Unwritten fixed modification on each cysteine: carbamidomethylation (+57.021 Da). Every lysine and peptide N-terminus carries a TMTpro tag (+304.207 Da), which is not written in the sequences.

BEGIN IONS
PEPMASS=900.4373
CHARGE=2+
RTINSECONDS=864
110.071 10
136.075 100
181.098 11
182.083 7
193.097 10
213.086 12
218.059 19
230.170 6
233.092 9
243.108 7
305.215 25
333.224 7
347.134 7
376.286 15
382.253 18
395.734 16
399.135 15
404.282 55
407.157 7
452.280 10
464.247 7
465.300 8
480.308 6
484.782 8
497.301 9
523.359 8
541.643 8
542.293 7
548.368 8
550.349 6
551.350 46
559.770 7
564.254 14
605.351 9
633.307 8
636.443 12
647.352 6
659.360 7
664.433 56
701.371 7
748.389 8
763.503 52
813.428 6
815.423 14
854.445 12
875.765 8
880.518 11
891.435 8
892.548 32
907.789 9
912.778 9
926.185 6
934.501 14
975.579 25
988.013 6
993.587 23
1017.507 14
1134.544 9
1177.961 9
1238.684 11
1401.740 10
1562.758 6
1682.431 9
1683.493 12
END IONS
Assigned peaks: 182.083 (y1); 399.135 (y3); 404.282 (b1); 551.350 (b2); 664.433 (b3); 763.503 (b4); 892.548 (b5); 993.587 (b6); 1238.684 (b9); 1401.740 (b10); 975.579 (b6-H2O); 376.286 (a1); 523.359 (a2); 636.443 (a3); 891.435 (precursor-H2O 2+); 218.059 (internal CG); 136.075 (immonium Y); 305.215 (cleaved tag)
Likeliest peptide: VFIVETMGGYCGY
Reliability: very strong
Modifications: only the fixed ones
Chemical formula: C76[13C]7H123N15[15N]2O23S2
Calculated monoisotopic mass: 1798.8595 Da
Precursor mass error: +0.3 ppm
Bonds covered: 9 of 12
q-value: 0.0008
Neutral mass: 1798.860 Da
Peptide ends: one end was not made by the enzyme

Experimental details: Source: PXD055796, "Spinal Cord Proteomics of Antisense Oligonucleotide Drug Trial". Sample from Homo sapiens. Sample conditions: run type: fraction series; material: spinal cord tissue; extract: high-pH reversed-phase peptide fraction; fraction: 05. Proteins were subjected to digestion with trypsin. MS/MS on Orbitrap Astral, fragmentation by HCD.